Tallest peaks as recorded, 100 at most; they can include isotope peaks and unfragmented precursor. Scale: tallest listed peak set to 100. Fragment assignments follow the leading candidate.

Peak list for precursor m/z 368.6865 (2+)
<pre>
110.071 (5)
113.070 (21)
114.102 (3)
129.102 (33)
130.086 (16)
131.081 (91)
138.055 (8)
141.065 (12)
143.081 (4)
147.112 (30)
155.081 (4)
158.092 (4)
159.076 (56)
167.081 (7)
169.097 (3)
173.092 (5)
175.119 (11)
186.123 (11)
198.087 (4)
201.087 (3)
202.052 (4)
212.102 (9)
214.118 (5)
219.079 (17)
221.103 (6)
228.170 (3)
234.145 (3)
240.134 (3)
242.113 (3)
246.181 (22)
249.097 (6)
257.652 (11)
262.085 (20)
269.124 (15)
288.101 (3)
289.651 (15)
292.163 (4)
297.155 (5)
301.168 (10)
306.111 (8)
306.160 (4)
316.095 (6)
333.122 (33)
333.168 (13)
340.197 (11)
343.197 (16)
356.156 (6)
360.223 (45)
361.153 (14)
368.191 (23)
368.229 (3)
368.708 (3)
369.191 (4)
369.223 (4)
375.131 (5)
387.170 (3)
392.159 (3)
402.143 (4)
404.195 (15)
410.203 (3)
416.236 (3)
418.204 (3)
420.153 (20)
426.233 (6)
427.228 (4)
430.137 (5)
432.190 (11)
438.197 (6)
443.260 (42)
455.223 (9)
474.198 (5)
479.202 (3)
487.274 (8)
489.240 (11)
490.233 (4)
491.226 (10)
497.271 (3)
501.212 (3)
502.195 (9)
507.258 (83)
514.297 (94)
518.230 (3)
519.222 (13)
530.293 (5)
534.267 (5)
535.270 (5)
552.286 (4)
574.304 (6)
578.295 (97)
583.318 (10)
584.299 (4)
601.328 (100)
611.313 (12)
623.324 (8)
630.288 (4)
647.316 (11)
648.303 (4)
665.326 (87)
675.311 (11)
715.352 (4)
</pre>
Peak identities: 147.112 y1, 246.181 y2, 360.223 y3, 507.258 y4, 578.295 y5, 289.651 y5++, 665.326 y6, 333.168 y6++, 159.076 b2, 129.102 y1-H2O, 130.086 y1-NH3, 228.170 y2-H2O, 343.197 y3-NH3, 443.260 y4-CH4SO, 490.233 y4-NH3, 514.297 y5-CH4SO, 257.652 y5-CH4SO++, 601.328 y6-CH4SO, 647.316 y6-H2O, 648.303 y6-NH3, 301.168 y6-CH4SO++, 141.065 b2-H2O, 212.102 b3-H2O, 131.081 a2, 186.123 NV-CO internal, 214.118 NV internal, 219.079 AM[+15.9949] internal, 262.085 M[+15.9949]N internal, 288.101 SAM[+15.9949]-H2O internal, 306.111 SAM[+15.9949] internal, 333.122 AM[+15.9949]N internal, 361.153 M[+15.9949]NV internal, 420.153 SAM[+15.9949]N internal, 432.190 AM[+15.9949]NV internal
Best candidate: ASAM[+15.9949]NVK
Confidence in the match: 99%
Monoisotopic mass: 735.3585 Da | Mass error: -0.1 ppm | Intensity explained: 72% | Bond coverage: 6 of 6 | Residues whose order the peaks leave open: none

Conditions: The sample was sourced from Homo sapiens. Sample conditions: clinical group: histologically normal; time: adult; material: heart; extract: SDS-PAGE gel protein fractionation; method: gel fractionation, LTQ Orbitrap Elite; fraction: 06. Peptides were generated by digestion with trypsin. Fragmentation used: HCD.